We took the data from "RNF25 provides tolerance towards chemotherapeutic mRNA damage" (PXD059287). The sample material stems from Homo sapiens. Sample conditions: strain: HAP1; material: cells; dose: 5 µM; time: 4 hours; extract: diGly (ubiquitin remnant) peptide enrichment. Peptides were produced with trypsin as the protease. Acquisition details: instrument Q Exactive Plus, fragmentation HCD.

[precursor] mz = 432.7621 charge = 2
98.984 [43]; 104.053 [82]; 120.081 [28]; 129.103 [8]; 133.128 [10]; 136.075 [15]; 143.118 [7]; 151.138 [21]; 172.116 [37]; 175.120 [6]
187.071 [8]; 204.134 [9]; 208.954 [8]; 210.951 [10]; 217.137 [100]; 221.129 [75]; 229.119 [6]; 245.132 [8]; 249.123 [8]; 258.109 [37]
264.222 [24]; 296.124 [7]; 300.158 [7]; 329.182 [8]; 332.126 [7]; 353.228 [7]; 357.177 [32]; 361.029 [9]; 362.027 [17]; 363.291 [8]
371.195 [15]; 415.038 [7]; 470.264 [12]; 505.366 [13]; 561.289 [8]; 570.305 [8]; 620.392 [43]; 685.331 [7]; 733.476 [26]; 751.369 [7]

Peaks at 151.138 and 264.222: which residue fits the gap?
The two peaks differ by 113.084; this matches leucine or isoleucine (L/I), residue mass 113.084.

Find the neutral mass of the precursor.
863.510 Da, i.e. (m/z − 1.00728) × 2.

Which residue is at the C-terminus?
Lysine, K.

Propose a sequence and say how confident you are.
MLDAAVIK[+4.0251] (prob. 0.99)

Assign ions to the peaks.
| m/z | ion |
|---|---|
| 217.137 | a2 |
| 104.053 | M immonium |
| 620.392 | y6 |
| 258.109 | DAA internal |
| 357.177 | DAAV internal |
| 733.476 | y7 |
| 264.222 | y2 |
| 151.138 | y1 |
| 371.195 | LDAA internal |
| 505.366 | y5 |
| 133.128 | y1-H2O |
| 245.132 | b2 |
| 363.291 | y3 |
| 187.071 | DA internal |
| 300.158 | LDA internal |
| 229.119 | LD internal |

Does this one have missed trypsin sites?
Count: 0.